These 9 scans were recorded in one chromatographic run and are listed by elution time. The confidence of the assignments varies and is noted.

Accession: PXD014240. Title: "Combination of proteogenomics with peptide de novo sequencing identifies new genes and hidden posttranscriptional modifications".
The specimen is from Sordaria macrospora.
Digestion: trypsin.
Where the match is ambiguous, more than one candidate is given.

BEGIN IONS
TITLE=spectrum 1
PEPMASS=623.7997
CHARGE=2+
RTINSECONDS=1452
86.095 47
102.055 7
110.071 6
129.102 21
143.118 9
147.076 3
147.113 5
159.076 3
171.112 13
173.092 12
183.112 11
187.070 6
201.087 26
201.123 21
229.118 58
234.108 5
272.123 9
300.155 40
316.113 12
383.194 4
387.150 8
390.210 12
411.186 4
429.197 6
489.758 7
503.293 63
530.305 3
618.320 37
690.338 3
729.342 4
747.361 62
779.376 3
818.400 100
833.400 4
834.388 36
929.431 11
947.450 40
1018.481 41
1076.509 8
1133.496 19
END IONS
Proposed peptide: EAVEEGEITNR (99%)
Annotation: y7 (818.400), y4 (503.293), internal VE (229.118), immonium L/I (86.095), b3 (300.155), y8 (947.450), b2 (201.087), internal VE-CO (201.123), internal AV (171.112), a2 (173.092), internal EEG (316.113), y3 (390.210), y8-H2O (929.431), internal AV-CO (143.118), a1 (102.055), b4 (429.197), internal EG (187.070), b4-H2O (411.186), internal EG-CO (159.076)

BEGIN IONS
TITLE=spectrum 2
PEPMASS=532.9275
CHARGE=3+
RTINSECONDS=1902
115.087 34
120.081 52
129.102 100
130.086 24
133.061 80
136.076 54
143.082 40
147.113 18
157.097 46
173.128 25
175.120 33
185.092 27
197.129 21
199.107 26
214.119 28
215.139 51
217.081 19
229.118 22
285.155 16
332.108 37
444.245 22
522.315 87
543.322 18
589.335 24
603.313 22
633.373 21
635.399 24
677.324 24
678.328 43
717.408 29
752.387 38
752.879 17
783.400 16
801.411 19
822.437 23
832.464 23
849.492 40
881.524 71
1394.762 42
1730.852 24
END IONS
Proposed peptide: DGSMAVGQVSFKDQK (60%)
Annotation: y1-H2O (129.102), immonium F (120.081), y6 (752.387), y1-NH3 (130.086), y1 (147.113)
Likely interfering peptide: SEDVIPHLR, 2+, precursor 533.29. Ions: y1 (175.120), b2 (217.081), b3 (332.108), y4 (522.315), y5 (635.399), y7 (849.492)

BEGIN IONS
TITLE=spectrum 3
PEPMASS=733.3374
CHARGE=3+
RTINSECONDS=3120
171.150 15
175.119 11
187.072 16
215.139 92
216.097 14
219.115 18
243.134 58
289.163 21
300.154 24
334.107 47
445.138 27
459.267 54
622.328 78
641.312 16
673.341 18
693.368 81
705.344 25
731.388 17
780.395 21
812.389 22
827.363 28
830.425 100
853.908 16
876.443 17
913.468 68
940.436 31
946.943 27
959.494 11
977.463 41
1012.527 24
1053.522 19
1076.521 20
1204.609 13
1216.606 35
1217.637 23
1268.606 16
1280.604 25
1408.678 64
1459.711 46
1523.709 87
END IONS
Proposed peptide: LEGEM[Oxidation]VDGAGFVM[Oxidation]HAYGLGGR (99%)
Annotation: y8 (830.425), a2 (215.139), y15 (1523.709), y7 (693.368), y6 (622.328), y9-CH4SO (913.468), y14 (1408.678), b2 (243.134), y5 (459.267), internal GEM[Oxidation] (334.107), y15-CH4SO (1459.711), y9 (977.463), y10-CH4SO (1012.527), b3 (300.154), y3 (289.163), y10 (1076.521), internal EG (187.072), y1 (175.119)

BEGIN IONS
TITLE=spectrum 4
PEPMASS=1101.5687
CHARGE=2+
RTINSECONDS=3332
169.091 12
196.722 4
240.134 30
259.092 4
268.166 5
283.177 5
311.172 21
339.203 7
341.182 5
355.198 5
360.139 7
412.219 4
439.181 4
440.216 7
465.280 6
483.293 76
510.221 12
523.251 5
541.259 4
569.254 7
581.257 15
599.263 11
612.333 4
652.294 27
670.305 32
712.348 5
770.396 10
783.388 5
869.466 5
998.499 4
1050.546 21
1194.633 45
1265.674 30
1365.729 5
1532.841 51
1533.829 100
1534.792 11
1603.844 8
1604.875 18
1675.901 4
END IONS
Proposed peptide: EETPAAAPAVAPVEVSAEPPAAK (99%)
Annotation: y5 (483.293), y16 (1532.841), y12 (1194.633), b7 (670.305), y13 (1265.674), internal PAA (240.134), b7-H2O (652.294), internal PAAA (311.172), b6-H2O (581.257), b5-H2O (510.221), b6 (599.263), y8 (770.396), y17 (1603.844), internal APAV (339.203), b3 (360.139), y9 (869.466), internal TPAA (341.182), internal PAV (268.166), y6 (612.333), b2 (259.092), y10 (998.499), b4-H2O (439.181)

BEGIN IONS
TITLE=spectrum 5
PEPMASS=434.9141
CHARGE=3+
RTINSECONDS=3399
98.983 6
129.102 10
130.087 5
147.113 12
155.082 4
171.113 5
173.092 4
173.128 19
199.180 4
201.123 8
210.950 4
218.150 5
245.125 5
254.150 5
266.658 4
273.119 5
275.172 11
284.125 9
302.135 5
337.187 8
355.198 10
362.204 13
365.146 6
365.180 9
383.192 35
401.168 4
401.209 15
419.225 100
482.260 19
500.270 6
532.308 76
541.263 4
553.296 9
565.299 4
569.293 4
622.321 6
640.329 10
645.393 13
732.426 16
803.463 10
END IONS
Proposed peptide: EATVVASLLGSGAK (99%)
Annotation: y5 (419.225), y6 (532.308), b4-H2O (383.192), b5-H2O (482.260), y8 (732.426), y7 (645.393), y4 (362.204), y1 (147.113), y3 (275.172), y1-H2O (129.102), b7-H2O (640.329), y9 (803.463), b6-H2O (553.296), b3-H2O (284.125), y2-NH3 (201.123), b5 (500.270), internal GSGA (273.119), b3 (302.135), internal VA (171.113), y1-NH3 (130.087), y2 (218.150), a2 (173.092), y6++ (266.658)

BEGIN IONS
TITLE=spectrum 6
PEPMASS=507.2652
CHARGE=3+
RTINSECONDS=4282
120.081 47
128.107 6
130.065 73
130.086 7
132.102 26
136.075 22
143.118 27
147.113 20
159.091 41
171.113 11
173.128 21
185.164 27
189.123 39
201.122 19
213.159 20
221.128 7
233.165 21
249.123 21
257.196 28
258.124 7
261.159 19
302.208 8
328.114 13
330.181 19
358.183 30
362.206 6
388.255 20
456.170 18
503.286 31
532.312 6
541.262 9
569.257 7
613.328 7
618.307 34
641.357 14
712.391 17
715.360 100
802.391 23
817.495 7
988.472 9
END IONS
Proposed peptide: VTFIAWSPDDAGIK (99%)
Annotation: y7 (715.360), immonium F (120.081), immonium W (159.091), y6 (618.307), y5 (503.286), y7++ (358.183), internal GI-CO (143.118), y8 (802.391), internal TF (249.123), a2 (173.128), internal FI-CO (233.165), y4 (388.255), y1 (147.113), internal FI (261.159), b3-H2O (330.181), b2 (201.122), internal PDDAG (456.170), internal PDD (328.114), internal GI (171.113), y9 (988.472), internal PDDAGI (569.257), internal AW (258.124), internal TF-CO (221.128), y1-NH3 (130.086), internal TFI (362.206), b5 (532.312)

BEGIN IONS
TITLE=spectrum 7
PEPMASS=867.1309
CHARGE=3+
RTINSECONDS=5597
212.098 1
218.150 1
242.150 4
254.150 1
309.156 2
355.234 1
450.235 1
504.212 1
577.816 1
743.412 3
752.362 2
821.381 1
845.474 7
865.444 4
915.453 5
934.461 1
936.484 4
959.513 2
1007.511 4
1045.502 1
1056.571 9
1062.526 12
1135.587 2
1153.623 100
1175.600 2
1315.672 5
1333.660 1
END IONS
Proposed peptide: LQLGPAYGDFLASLPPNPSTSALAAK (90%)
Annotation: y12 (1153.623), b10 (1062.526), y11 (1056.571), y9 (845.474), b13-H2O (1315.672), b9 (915.453), b2 (242.150), b7 (743.412), internal PPN (309.156), b11 (1175.600), y10 (959.513), y2 (218.150), b10-NH3 (1045.502), internal PAYGD (504.212), b3 (355.234)

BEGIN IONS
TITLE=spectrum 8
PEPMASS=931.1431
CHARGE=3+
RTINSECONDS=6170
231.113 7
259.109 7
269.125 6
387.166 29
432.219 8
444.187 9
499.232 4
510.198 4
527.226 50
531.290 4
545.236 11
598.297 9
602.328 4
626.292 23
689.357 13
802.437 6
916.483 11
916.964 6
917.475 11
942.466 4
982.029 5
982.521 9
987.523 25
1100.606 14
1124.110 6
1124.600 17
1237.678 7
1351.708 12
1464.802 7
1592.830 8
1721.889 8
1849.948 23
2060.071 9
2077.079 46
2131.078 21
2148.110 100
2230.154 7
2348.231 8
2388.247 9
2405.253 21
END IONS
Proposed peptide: [Gln->pyro-Glu]-QFQGTVANIQEQINHLANLSAVAGER (99%)
Annotation: y20 (2148.110), b5-H2O (527.226), y19 (2077.079), b3 (387.166), y10 (987.523), y17 (1849.948), b6-H2O (626.292), y23 (2405.253), y20-NH3 (2131.078), y11 (1100.606), y7 (689.357), y13 (1351.708), b5 (545.236), y9 (916.483), y19-NH3 (2060.071), b4 (444.187), y23-NH3 (2388.247), y4 (432.219), y16 (1721.889), y15 (1592.830), y22 (2348.231), y14 (1464.802), b2 (259.109), y12 (1237.678), a2 (231.113), y21-NH3 (2230.154), y17-NH3++ (916.964), y21++ (1124.110), y8 (802.437), y18++ (982.029), y6 (602.328), b9 (942.466), y5 (531.290)

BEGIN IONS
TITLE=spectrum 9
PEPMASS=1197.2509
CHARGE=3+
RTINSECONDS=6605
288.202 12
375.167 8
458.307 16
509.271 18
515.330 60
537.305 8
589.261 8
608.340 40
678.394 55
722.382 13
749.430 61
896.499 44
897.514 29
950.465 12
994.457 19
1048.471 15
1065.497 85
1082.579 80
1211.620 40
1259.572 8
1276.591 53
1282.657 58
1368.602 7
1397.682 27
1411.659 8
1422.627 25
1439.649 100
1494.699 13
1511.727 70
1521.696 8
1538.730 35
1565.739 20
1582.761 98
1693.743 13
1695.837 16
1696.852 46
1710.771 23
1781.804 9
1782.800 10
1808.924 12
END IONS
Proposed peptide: APPGSVVNNNDPNYVDGALLANDAEWFAYGGLLR (99%)
Annotation: b14 (1439.649), y14 (1582.761), b11 (1065.497), y9 (1082.579), y13 (1511.727), y7 (749.430), y5 (515.330), y11 (1282.657), y6 (678.394), b13 (1276.591), y8 (896.499), y10 (1211.620), b7 (608.340), b15 (1538.730), y12 (1397.682), b14-NH3 (1422.627), b17 (1710.771), y14-NH3 (1565.739), b6 (509.271), y4 (458.307), y15 (1695.837), b11-NH3 (1048.471), b17-NH3 (1693.743), b8 (722.382), y13-NH3 (1494.699), b10 (950.465), y16 (1808.924), y2 (288.202), b18 isotope (1782.800), b18 (1781.804), b15-NH3 (1521.696), internal PPGSVV (537.305), b13-NH3 (1259.572), internal PNY (375.167), a14 (1411.659), internal PNYVD (589.261)